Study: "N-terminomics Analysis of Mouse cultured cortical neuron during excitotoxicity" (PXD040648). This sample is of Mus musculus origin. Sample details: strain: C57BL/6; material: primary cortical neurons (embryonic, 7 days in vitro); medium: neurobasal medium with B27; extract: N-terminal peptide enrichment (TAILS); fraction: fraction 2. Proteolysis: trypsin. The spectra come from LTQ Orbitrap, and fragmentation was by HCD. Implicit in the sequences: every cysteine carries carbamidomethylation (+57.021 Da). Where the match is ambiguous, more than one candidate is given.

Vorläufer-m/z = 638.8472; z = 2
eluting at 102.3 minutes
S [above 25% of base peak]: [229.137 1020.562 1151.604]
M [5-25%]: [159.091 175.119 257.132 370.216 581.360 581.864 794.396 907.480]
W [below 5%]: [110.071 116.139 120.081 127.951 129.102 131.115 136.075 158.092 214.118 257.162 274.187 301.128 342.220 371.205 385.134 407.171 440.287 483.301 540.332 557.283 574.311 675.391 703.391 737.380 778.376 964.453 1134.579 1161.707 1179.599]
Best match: [Dimethyl]-PMILGYWNVR 0.90
PTMs: dimethylation on the N-terminus; Theoretical neutral mass: 1275.6798 Da; Error: +0.0 ppm; Bonds covered: 8 of 9; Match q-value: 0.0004; Species: Mus musculus; Precursor neutral mass: 1275.680 Da; Residues the ladder does not order: W7-N8
Assignments: {"y1+": 175.119, "y2+": 274.187, "y4+": 574.311, "y5+": 737.380, "y6+": 794.396, "y7+": 907.480, "y8+": 1020.562, "y9+": 1151.604, "b2+": 257.132, "b3+": 370.216, "b4+": 483.301, "b6+": 703.391, "y1-NH3+": 158.092, "y2-NH3+": 257.162, "y3-NH3+": 371.205, "y4-NH3+": 557.283, "y9-NH3+": 1134.579, "a2+": 229.137, "a3+": 342.220, "a6+": 675.391, "int NV": 214.118, "int WN": 301.128, "int GYW": 407.171, "imm Y": 136.075, "imm W": 159.091}